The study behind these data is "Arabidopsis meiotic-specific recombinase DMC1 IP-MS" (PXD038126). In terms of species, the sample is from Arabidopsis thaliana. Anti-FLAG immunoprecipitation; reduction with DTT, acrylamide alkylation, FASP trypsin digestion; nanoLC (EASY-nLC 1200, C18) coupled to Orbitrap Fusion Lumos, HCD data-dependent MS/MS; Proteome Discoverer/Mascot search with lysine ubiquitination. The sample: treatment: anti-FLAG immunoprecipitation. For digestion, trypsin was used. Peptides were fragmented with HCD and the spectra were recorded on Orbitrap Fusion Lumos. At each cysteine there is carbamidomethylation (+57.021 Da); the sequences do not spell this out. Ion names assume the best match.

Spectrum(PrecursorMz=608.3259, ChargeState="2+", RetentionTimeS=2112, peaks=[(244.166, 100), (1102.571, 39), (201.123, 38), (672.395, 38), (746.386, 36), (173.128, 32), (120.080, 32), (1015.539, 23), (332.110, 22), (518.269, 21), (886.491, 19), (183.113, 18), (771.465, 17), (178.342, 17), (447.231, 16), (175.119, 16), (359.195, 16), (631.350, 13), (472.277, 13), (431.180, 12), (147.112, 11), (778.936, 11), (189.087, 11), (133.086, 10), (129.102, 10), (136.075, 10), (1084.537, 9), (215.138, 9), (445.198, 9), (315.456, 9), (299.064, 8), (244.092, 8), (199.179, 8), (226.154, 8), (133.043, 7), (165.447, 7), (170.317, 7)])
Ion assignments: y1-H2O 129.102, y1 147.112, a2 173.128, b2-H2O 183.113, b2 201.123, y2-H2O 226.154, y2 244.166, internal SED 332.110, y3 359.195, internal SEDV 431.180, b4 445.198, y4 472.277, y6 672.395, y7 771.465, y8 886.491, y9 1015.539, y10-H2O 1084.537, y10 1102.571
Assignment: LSEDVSLLDPK (firm)
Modified residues: none; Chemical formula: C53H90N12O20; Calculated monoisotopic mass: 1214.6394 Da; Precursor error: -1.8 ppm; Explained intensity: 63%; Cleavages seen: 9 of 10; Precursor neutral mass: 1214.637 Da; Order not shown by the fragments: S6-L7